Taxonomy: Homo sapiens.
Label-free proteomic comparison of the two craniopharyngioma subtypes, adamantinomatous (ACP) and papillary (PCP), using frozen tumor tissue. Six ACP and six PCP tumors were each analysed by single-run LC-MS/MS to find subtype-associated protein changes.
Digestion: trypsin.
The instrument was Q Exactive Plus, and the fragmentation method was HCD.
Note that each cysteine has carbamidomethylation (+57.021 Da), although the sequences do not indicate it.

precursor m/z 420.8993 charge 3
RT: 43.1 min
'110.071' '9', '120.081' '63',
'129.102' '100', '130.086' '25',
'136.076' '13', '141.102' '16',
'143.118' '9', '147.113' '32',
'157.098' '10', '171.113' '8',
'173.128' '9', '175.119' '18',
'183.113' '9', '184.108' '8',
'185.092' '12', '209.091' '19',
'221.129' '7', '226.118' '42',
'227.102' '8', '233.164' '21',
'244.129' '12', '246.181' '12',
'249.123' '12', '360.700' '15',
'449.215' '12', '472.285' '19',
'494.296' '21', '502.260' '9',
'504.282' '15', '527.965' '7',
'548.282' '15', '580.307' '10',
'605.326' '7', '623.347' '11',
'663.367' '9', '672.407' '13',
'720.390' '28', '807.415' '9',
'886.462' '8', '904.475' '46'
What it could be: {"LDKPSPETFVK": 0.99}
Modifications: none | Molecular formula: C58H93N13O18 | Monoisotopic mass: 1259.6762 Da | Cleavages seen: 6 of 10 | Source protein: Very-long-chain 3-oxoacyl-CoA reductase (HSD17B12, Q53GQ0) | Location: 247-257 | Observed mass: 1259.676 Da | Cleavage: one end was not made by the enzyme | Order not shown by the fragments: L1-K3, P6-E7, T8-F9
What each peak is: 147.113: y1 +K, 246.181: y2 +V, 494.296: y4 +TF, 720.390: y6 +PE, 360.700: y6(2+), 807.415: y7 +S, 904.475: y8 +P, 129.102: y1-H2O, 130.086: y1-NH3, 605.326: y5-H2O, 886.462: y8-H2O, 120.081: F immonium